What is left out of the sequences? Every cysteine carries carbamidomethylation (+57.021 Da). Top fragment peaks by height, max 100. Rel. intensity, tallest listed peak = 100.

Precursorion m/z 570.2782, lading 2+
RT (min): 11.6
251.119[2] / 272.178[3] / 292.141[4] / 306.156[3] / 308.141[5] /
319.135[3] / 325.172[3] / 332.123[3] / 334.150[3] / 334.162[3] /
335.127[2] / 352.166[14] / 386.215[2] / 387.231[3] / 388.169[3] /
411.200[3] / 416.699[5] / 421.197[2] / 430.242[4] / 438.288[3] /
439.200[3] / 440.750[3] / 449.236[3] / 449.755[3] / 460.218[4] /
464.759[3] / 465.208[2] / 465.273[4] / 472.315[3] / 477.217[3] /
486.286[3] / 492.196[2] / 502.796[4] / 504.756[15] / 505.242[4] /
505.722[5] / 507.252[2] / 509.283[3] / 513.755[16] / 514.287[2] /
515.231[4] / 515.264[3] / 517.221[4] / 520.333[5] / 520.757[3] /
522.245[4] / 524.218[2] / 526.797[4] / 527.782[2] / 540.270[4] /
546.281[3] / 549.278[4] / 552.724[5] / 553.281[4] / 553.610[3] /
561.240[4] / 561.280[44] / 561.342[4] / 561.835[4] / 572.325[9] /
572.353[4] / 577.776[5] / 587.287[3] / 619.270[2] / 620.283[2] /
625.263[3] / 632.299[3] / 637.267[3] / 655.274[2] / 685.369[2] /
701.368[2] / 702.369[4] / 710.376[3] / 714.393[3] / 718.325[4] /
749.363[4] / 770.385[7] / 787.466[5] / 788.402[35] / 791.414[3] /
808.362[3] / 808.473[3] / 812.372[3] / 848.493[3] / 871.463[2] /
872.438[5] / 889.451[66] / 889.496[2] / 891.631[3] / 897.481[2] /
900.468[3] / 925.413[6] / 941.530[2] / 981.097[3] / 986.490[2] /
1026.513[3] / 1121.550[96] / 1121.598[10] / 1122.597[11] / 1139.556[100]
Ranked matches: {"[Acetyl]-AHTSESVNPR": 0.99}
Modifications: acetylation on the N-terminus
Share of listed intensity explained: 47%
Bond coverage: 8 of 9
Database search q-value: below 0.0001
Measured neutral mass: 1138.542 Da
Order not fixed by the main ion series: P9-R10
What each peak is:
251.119	b2
272.178	y2
319.135	b6-H2O²⁺
334.150	b3-H2O
352.166	b3
386.215	y3
439.200	b4
504.756	y9-H2O²⁺
505.242	y9-NH3²⁺
513.755	y9²⁺
561.280	p-H2O²⁺
572.325	y5
637.267	b6-H2O
655.274	b6
701.368	y6
770.385	y7-H2O
788.402	y7
889.451	y8
1026.513	y9
1139.556	p

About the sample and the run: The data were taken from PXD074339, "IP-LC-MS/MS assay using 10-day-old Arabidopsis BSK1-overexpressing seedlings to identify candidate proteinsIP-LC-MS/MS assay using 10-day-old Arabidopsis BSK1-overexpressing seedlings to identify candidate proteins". The sample under study is from Arabidopsis thaliana. Recorded for this sample: material: seedlings; time: 10 days; extract: anti-GFP immunoprecipitation. Peptides were produced with trypsin as the protease. Acquired on timsTOF Pro with CID.